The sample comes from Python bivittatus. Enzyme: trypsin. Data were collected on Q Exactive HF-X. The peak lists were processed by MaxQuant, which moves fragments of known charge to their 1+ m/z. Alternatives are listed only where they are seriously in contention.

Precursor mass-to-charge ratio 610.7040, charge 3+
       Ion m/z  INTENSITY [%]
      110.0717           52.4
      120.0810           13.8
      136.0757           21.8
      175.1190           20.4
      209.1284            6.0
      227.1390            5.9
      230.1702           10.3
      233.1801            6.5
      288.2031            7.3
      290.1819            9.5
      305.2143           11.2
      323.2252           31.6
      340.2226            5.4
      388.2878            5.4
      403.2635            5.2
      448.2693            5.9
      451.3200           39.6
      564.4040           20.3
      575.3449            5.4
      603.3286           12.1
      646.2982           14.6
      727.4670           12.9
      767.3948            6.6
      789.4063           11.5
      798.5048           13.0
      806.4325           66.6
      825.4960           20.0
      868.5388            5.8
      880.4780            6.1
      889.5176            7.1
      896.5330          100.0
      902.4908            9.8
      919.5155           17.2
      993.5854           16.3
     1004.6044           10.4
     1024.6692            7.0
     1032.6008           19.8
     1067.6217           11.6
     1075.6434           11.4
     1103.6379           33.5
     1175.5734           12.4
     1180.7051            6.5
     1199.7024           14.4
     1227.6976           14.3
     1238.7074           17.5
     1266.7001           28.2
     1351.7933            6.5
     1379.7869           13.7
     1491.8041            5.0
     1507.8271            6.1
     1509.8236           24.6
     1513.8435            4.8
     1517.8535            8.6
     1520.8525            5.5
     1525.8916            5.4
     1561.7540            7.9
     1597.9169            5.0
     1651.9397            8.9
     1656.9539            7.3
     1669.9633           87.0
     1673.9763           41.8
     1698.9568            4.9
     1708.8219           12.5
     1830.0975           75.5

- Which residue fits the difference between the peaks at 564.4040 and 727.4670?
  Taking the difference yields 163.0630, in agreement with tyrosine (Y), residue mass 163.0633.

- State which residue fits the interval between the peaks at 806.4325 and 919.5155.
  The step is 113.0830; leucine or isoleucine (L/I) has residue mass 113.0841 and matches it.

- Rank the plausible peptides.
  (+304.21)-ERTDLIAYLK(+304.21) (98%)

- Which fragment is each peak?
  136.0757: imm(Y); 305.2143: whole tag; 451.3200: y(1); 564.4040: y(2); 727.4670: y(3); 789.4063: b(4)-17; 798.5048: y(4); 806.4325: b(4); 902.4908: b(5)-17; 919.5155: b(5); 1004.6044: a(6); 1024.6692: y(6); 1032.6008: b(6); 1075.6434: a(7); 1103.6379: b(7); 1238.7074: a(8); 1266.7001: b(8); 1351.7933: a(9); 1379.7869: b(9); 1830.0975: precursor

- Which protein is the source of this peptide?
  Cytochrome c (LOC103054542, A0A9F2N5D5), residues 91 to 100.

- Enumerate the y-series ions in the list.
  y1, y2, y3, y4 and y6.

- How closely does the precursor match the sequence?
  Theoretical m/z 610.7042; mass error -0.3 ppm.

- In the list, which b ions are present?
  b4, b5, b6, b7, b8 and b9.